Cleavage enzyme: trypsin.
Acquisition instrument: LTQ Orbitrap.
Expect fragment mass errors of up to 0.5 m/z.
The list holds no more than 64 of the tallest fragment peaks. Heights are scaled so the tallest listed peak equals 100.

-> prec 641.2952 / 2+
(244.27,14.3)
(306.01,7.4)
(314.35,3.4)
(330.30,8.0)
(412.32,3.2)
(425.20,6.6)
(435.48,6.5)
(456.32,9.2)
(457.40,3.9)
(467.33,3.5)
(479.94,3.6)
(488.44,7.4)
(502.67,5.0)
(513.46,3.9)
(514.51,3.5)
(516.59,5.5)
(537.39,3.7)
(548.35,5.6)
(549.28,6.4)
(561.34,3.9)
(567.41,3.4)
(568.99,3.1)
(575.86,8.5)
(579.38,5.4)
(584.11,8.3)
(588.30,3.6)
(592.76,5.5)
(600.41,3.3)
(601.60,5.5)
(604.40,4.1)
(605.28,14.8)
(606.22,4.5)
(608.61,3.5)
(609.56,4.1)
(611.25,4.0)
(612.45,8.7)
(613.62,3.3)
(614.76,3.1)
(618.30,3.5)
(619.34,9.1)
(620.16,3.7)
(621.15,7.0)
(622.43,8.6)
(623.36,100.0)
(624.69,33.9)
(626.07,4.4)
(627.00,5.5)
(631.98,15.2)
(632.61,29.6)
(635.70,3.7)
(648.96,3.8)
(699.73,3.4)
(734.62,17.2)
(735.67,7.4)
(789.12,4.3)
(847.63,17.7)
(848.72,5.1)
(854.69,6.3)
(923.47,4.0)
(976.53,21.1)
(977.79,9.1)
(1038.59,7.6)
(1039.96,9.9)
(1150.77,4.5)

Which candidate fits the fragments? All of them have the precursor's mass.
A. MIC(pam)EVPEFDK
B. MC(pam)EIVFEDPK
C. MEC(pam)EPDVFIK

B, i.e. MC(pam)EIVFEDPK.

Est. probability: 0.90
Assignments:
244.27  y2
435.48  b3
488.44  y4
548.35  b4
575.86  y9²⁺
632.61  parent-H2O²⁺
734.62  y6
735.67  y6 iso1
847.63  y7
848.72  y7 iso1
923.47  b7
976.53  y8
1038.59  b8
1150.77  y9